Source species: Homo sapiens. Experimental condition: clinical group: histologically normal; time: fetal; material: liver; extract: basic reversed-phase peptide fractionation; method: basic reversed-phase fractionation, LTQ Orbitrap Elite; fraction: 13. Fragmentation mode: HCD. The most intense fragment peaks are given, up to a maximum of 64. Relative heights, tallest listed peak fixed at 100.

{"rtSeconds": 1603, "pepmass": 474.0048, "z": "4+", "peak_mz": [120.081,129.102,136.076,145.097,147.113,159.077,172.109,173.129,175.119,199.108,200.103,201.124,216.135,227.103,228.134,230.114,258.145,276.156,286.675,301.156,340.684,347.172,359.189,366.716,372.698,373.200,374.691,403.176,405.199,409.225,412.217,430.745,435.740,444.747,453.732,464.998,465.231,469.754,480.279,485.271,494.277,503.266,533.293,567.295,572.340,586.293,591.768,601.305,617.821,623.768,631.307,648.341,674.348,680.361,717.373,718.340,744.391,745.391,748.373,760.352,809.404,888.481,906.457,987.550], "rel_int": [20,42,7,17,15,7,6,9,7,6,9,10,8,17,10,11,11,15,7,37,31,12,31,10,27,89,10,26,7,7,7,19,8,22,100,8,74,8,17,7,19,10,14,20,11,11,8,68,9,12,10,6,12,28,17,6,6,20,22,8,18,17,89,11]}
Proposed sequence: SKKVESTGAVPEFKEEK (99%)
Modified residues: none; Monoisotopic mass: 1891.9891 Da; Bonds covered: 13 of 16; Protein: Hydroxysteroid dehydrogenase-like protein 2 (HSDL2, Q6YN16); Species: Homo sapiens
Assigned peaks: {"147.113": "y1 +K", "276.156": "y2 +E", "405.199": "y3 +E", "533.293": "y4 +K", "680.361": "y5 +F", "340.684": "y5^2", "809.404": "y6 +E", "906.457": "y7 +P", "453.732": "y7^2", "503.266": "y8^2 +V", "567.295": "y10^2 +GA", "617.821": "y11^2 +T", "412.217": "y11^3", "216.135": "b2 +SK", "572.340": "b5 +KVE", "286.675": "b5^2", "409.225": "b8^2 +STG", "888.481": "b9 +A", "444.747": "b9^2", "987.550": "b10 +V", "494.277": "b10^2", "129.102": "y1-H2O", "258.145": "y2-H2O", "199.108": "b2-NH3", "435.740": "b9-H2O^2", "485.271": "b10-H2O^2", "469.754": "prec-NH3^4", "159.077": "TG internal", "227.103": "PE internal", "228.134": "GAV internal", "230.114": "TGA internal", "631.307": "PEFKE internal", "760.352": "PEFKEE internal", "120.081": "immonium F"}